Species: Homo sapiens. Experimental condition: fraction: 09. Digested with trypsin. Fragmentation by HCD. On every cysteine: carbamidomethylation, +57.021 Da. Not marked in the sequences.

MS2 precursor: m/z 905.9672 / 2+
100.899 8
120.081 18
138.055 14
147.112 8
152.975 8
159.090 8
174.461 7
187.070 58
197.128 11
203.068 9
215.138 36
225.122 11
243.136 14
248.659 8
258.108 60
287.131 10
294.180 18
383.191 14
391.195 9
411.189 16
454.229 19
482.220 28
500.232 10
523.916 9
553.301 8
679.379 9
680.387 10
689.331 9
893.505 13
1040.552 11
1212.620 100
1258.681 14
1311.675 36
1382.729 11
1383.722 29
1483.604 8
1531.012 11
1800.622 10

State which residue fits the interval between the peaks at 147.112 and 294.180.
The gap comes to 147.068. The residue that fits is phenylalanine (F), residue mass 147.068.

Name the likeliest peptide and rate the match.
EIGEAVN(deam)GFTLTNAVFK (high, 99%)

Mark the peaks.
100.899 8 none
120.081 18 Imm-F
138.055 14 none
147.112 8 y_1
152.975 8 none
159.090 8 none
174.461 7 none
187.070 58 int(GE)
197.128 11 none
203.068 9 none
215.138 36 a_2
225.122 11 b_2-H2O
243.136 14 b_2
248.659 8 none
258.108 60 int(GEA)
287.131 10 none
294.180 18 y_2
383.191 14 none
391.195 9 none
411.189 16 b_4-H2O
454.229 19 none
482.220 28 b_5-H2O
500.232 10 b_5
523.916 9 none
553.301 8 none
679.379 9 y_6
680.387 10 none
689.331 9 none
893.505 13 y_8
1040.552 11 none
1212.620 100 y_11
1258.681 14 none
1311.675 36 y_12
1382.729 11 y_13
1383.722 29 none
1483.604 8 none
1531.012 11 none
1800.622 10 none

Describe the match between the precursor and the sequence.
Since the calculated m/z is 905.9647, the error works out to +2.7 ppm.